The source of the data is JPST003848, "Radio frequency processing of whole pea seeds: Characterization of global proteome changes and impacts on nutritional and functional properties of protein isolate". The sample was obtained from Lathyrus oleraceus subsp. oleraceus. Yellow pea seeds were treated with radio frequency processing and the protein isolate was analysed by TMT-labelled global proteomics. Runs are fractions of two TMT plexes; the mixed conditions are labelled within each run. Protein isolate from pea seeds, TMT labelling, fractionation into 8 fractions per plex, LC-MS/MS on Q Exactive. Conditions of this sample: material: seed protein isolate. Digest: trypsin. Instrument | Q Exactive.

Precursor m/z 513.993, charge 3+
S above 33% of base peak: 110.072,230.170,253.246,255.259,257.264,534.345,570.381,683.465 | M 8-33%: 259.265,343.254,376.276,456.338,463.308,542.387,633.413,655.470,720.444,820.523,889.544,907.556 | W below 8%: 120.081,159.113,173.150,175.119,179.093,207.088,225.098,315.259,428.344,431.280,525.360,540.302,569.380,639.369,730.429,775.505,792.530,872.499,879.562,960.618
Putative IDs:
1) (tmt)-LLNLHSVASK(tmt) [very high, 99%]
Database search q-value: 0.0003
Observed mass: 1538.957 Da
What each peak is: 110.072 (imm. H), 207.088 (internal HS-H2O), 225.098 (internal HS), 230.170 (cleaved tag), 315.259 (a1+), 343.254 (b1+), 376.276 (y1+), 428.344 (a2+), 456.338 (b2+), 463.308 (y2+), 534.345 (y3+), 542.387 (a3+), 570.381 (b3+), 633.413 (y4+), 655.470 (a4+), 683.465 (b4+), 720.444 (y5+), 792.530 (a5+), 820.523 (b5+), 879.562 (a6+), 889.544 (b6-H2O+), 907.556 (b6+)